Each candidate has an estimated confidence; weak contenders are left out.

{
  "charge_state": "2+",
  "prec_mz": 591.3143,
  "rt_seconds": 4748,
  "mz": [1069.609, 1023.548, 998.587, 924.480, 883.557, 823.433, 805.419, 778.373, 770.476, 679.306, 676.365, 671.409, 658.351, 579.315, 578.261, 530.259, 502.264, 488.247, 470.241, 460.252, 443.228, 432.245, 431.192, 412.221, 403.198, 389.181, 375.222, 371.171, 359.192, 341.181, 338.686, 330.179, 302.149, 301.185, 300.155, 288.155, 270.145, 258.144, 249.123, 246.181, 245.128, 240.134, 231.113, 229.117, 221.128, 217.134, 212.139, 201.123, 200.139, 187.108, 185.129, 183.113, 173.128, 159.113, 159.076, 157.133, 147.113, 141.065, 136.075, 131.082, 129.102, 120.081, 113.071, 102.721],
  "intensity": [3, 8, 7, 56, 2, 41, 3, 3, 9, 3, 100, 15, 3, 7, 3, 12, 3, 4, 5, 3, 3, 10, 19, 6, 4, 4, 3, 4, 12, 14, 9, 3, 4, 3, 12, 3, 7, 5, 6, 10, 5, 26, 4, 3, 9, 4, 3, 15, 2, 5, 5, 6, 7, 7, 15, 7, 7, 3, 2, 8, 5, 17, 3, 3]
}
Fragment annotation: 120.081 -> imm. F; 129.102 -> y1-H2O; 131.082 -> a2; 141.065 -> b2-H2O; 147.113 -> y1; 159.076 -> b2; 159.113 -> internal SV-CO; 173.128 -> internal VT-CO; 183.113 -> internal VT-H2O; 187.108 -> internal SV; 201.123 -> internal VT; 217.134 -> internal FP-CO; 221.128 -> internal TF-CO; 229.117 -> internal EV; 231.113 -> internal TF-H2O; 240.134 -> b3-H2O; 245.128 -> internal FP; 246.181 -> y2; 249.123 -> internal TF; 258.144 -> b3; 270.145 -> internal SVT-H2O; 288.155 -> internal SVT; 302.149 -> internal PFG; 338.686 -> y6²⁺; 341.181 -> b4-H2O; 359.192 -> b4; 375.222 -> y3; 412.221 -> y7²⁺; 431.192 -> internal PFGE; 432.245 -> y4; 488.247 -> b5-H2O; 530.259 -> internal PFGEV; 579.315 -> y5; 658.351 -> y6-H2O; 676.365 -> y6; 805.419 -> y7-H2O; 823.433 -> y7; 924.480 -> y8; 1023.548 -> y9
Proposed peptide: ASVTFPFGEVK, 99%
Elemental formula: C56H84N12O16 | Calculated monoisotopic mass: 1180.6128 Da | Error: +1.0 ppm | Matched intensity: 81% | Cleavages seen: 9 of 10 | Taxon: Marchantia polymorpha | Precursor neutral mass: 1180.614 Da | Stretches of unproven order: A1-S2
Further peaks fit a co-eluting peptide: LADLVGVTLGPK, charge 2, m/z 591.86; its peaks: 185.129 -> b2; 300.155 -> b3; 301.185 -> y3; 671.409 -> y7; 770.476 -> y8; 883.557 -> y9; 998.587 -> y10

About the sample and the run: Derived from Marchantia polymorpha. The sample: run type: fraction series; material: thallus with rhizoids; pooled conditions: Tak-1, Tak-2, Mpfer-1, Mpmri-1; extract: strong cation exchange fractionation; fraction: SCX fraction 7. Cleavage enzyme: trypsin. The instrument in this experiment was Q Exactive Plus; ions were fragmented by HCD.